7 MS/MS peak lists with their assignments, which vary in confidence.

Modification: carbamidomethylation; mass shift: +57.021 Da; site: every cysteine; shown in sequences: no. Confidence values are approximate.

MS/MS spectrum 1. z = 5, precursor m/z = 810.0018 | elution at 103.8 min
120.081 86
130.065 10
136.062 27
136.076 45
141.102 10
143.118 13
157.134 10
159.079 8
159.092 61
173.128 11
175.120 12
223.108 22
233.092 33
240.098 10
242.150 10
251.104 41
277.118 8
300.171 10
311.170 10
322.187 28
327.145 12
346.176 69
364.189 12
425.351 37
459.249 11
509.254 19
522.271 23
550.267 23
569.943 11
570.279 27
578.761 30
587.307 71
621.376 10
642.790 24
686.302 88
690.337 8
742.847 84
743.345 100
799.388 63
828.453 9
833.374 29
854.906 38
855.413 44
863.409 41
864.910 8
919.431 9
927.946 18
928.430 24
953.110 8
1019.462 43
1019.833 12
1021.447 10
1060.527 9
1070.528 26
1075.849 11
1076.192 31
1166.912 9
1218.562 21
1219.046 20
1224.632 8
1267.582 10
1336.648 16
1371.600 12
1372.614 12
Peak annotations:
120.08 → immonium F
136.08 → immonium Y
159.09 → immonium W
175.12 → y1
223.11 → a2
233.09 → b2-H2O
242.15 → int QL
251.10 → b2
277.12 → int FE
300.17 → int LW
322.19 → y2
346.18 → b3-H2O
364.19 → b3
459.25 → y3
522.27 → a4
550.27 → b4
570.28 → y4-NH3
578.76 → y8^2
587.31 → y4
642.79 → y10^2
686.30 → y11^2
690.34 → b6-H2O
742.85 → y12^2
743.35 → y12^2 M+1
799.39 → y13^2
833.37 → y6
854.91 → y14-NH3^2
855.41 → y14-NH3^2 M+1
863.41 → y14^2
919.43 → y15-NH3^2
927.95 → y15^2
1019.46 → y7
1060.53 → b10-H2O
1075.85 → y28^3
1076.19 → y28^3 M+1
1267.58 → y21^2
1371.60 → y11
1372.61 → y11 M+1
Putative peptide: YSLWSAIGLSIALHVGFDNFEQLLSGAHWMDQHFR 0.99
Precursor error: -0.2 ppm
Explained intensity: 78%

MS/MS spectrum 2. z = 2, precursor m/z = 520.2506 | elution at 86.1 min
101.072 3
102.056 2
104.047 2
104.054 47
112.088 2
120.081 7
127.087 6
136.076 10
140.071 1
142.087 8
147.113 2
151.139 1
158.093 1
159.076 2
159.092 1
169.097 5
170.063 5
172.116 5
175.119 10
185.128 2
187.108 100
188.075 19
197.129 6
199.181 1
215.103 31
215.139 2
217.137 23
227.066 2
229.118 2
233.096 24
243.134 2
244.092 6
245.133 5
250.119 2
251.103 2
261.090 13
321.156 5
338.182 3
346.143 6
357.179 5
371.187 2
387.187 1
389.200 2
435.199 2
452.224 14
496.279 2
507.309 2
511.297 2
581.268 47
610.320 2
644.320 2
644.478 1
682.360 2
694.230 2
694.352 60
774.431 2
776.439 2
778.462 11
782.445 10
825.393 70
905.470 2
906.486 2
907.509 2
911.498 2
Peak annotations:
102.06 → immonium E
104.05 → immonium M
112.09 → immonium R-NH3
136.08 → immonium Y
158.09 → y1-NH3
175.12 → y1
187.11 → a2
215.10 → b2
215.14 → int LE-CO
217.14 → int ML-CO
243.13 → int LE
244.09 → int EN
245.13 → int ML
321.16 → y2-NH3
338.18 → y2
346.14 → b3
357.18 → int LEN
435.20 → y3-NH3
452.22 → y3
581.27 → y4
694.35 → y5
825.39 → y6
Putative peptide: DVMLENYR 0.75; alternatively N(deam)VMLENYR 0.10

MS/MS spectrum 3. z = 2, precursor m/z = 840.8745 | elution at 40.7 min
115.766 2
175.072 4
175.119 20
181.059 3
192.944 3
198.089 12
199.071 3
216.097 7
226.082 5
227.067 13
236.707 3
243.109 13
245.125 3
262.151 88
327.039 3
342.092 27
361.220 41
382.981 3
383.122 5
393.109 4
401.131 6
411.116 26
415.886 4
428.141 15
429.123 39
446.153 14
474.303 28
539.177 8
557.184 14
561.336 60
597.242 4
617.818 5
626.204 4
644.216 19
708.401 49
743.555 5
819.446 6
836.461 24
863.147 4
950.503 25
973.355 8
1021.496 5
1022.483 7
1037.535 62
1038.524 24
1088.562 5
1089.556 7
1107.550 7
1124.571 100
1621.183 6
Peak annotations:
175.07 → int SS
175.12 → y1
198.09 → int SQ-H2O
199.07 → a2
216.10 → int SQ
227.07 → b2
243.11 → int NQ
245.13 → y2-NH3
262.15 → y2
342.09 → b3
361.22 → y3
401.13 → a4
411.12 → b4-H2O
429.12 → b4
446.15 → int DDSQ
474.30 → y4
539.18 → b5-H2O
557.18 → b5
561.34 → y5
617.82 → y11-H2O^2
626.20 → b6-H2O
644.22 → b6
708.40 → y6
836.46 → y7
950.50 → y8
973.36 → b9
1037.54 → y9
1107.55 → y10-NH3
1124.57 → y10
Putative peptide: (pyro)-QDDSQSSNQFSLVSR 0.99
Precursor error: -2.5 ppm
Explained intensity: 86%

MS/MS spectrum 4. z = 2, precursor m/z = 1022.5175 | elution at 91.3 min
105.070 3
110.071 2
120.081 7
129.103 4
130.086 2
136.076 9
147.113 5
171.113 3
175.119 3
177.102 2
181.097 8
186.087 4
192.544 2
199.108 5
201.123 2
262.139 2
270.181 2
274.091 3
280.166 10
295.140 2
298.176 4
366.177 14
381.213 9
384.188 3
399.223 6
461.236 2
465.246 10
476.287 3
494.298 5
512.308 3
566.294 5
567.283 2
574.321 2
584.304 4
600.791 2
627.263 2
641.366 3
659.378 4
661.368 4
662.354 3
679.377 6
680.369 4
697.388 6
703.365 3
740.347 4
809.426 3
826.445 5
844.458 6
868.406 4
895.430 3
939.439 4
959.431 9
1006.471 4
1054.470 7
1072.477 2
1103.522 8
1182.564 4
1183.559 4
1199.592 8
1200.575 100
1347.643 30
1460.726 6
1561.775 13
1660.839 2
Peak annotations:
120.08 → immonium F
129.10 → y1-H2O
130.09 → y1-NH3
147.11 → y1
171.11 → int PT-CO
181.10 → int PT-H2O
186.09 → b2
199.11 → int PT
201.12 → int TV
262.14 → y2
280.17 → int PTV-H2O
298.18 → int PTV
366.18 → b4-H2O
384.19 → b4
399.22 → int PTVT
461.24 → y4
465.25 → b5-H2O
512.31 → int PTVTL
566.29 → b6-H2O
567.28 → b6-NH3
574.32 → y5
584.30 → b6
600.79 → y11^2
627.26 → int PPSSEE
659.38 → int PTVTLF
679.38 → b7-H2O
697.39 → b7
703.37 → y6
826.45 → b8-H2O
844.46 → b8
1006.47 → y9
1103.52 → y10
1182.56 → y11-H2O
1183.56 → y11-H2O M+1
1200.58 → y11
1347.64 → y12
1460.73 → y13
1561.78 → y14
1660.84 → y15
Putative peptide: ANPTVTLFPPSSEELQAN(deam)K 0.95
Precursor error: +2.1 ppm
Explained intensity: 75%

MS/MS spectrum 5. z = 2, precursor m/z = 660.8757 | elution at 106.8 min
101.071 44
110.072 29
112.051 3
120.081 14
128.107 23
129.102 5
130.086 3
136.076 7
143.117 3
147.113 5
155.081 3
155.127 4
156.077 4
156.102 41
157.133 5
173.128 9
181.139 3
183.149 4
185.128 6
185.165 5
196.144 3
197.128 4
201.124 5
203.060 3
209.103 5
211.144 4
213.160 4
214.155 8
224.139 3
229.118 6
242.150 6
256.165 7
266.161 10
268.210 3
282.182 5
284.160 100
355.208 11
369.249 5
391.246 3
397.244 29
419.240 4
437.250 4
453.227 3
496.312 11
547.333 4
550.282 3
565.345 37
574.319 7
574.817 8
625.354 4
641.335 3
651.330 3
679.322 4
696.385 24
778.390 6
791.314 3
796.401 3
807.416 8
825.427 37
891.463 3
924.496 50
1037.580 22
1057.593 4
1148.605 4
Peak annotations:
101.07 → immonium Q
110.07 → immonium H
128.11 → a1
129.10 → y1-H2O
130.09 → y1-NH3
147.11 → y1
156.10 → b1
157.13 → int LA-CO
183.15 → int PL-CO
185.13 → int LA
185.17 → int IV-CO
201.12 → int VE-CO
209.10 → int AH
211.14 → int PL
213.16 → int IV
214.16 → int QI-CO
229.12 → int VE
242.15 → int QI
256.17 → a2
266.16 → y2-H2O
282.18 → int PLA
284.16 → b2
355.21 → y3
369.25 → a3
397.24 → b3
419.24 → int PLAH
496.31 → b4
565.35 → y5
574.32 → y10-H2O^2
574.82 → y10-H2O^2 M+1
625.35 → b5
696.39 → y6
807.42 → y7-H2O
825.43 → y7
924.50 → y8
1148.61 → y10-NH3
Putative peptide: (ac)-LQIVEMPLAHK 0.99
Precursor error: +7.3 ppm
Explained intensity: 81%

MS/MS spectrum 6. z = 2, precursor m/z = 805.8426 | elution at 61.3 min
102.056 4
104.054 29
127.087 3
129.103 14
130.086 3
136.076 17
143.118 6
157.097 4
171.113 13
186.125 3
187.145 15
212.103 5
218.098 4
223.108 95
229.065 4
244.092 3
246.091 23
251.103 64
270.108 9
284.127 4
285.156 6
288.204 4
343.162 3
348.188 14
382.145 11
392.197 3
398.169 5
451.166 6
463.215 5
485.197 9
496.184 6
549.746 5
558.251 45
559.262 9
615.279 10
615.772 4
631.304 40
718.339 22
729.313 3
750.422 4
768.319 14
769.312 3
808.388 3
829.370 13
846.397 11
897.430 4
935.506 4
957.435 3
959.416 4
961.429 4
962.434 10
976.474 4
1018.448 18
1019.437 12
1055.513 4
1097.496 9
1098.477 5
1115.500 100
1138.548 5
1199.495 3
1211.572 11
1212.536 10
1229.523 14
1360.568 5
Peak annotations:
104.05 → immonium M
129.10 → y1-H2O
130.09 → y1-NH3
136.08 → immonium Y
212.10 → int NP
218.10 → int MN-CO
223.11 → a2
244.09 → int DQ
246.09 → int MN
251.10 → b2
270.11 → int PGD
284.13 → int PAD
348.19 → y3
382.15 → b3
398.17 → int PGDQ
463.22 → y4
485.20 → int PGDQS
496.18 → b4
549.75 → y11-NH3^2
558.25 → y11^2
615.28 → y12^2
631.30 → y6
718.34 → y7
829.37 → y8-NH3
846.40 → y8
961.43 → y9
1018.45 → y10
1097.50 → y11-H2O
1098.48 → y11-NH3
1115.50 → y11
1229.52 → y12
1360.57 → y13
Putative peptide: SYMNPGDQSPADSNK 0.99
Precursor error: +1.7 ppm
Explained intensity: 77%

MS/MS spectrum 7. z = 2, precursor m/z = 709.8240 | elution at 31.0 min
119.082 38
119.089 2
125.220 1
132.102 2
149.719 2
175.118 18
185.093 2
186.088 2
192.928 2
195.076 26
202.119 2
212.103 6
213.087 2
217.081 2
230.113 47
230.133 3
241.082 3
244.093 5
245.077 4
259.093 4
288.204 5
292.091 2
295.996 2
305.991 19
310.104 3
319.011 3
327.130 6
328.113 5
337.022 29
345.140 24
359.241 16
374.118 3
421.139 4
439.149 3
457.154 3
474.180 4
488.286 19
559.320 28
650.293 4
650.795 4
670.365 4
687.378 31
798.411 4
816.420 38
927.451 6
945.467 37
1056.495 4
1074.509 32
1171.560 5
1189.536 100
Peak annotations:
175.12 → y1
202.12 → a2
212.10 → b2-H2O
213.09 → b2-NH3
217.08 → int DE-CO
230.11 → b2
241.08 → int EE-H2O
244.09 → int QD
245.08 → int DE
259.09 → int EE
288.20 → y2
327.13 → b3-H2O
328.11 → b3-NH3
345.14 → b3
359.24 → y3
374.12 → int DEE
457.15 → b4-NH3
474.18 → b4
488.29 → y4
559.32 → y5
650.29 → y11-H2O^2
650.80 → y11-H2O^2 M+1
687.38 → y6
798.41 → y7-H2O
816.42 → y7
927.45 → y8-H2O
945.47 → y8
1056.50 → y9-H2O
1074.51 → y9
1189.54 → y10
Putative peptide: TQDEEEQAEALR 0.99
Precursor error: +0.9 ppm
Explained intensity: 75%

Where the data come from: The sample derives from Homo sapiens. Digest: trypsin. The fragments were produced by HCD.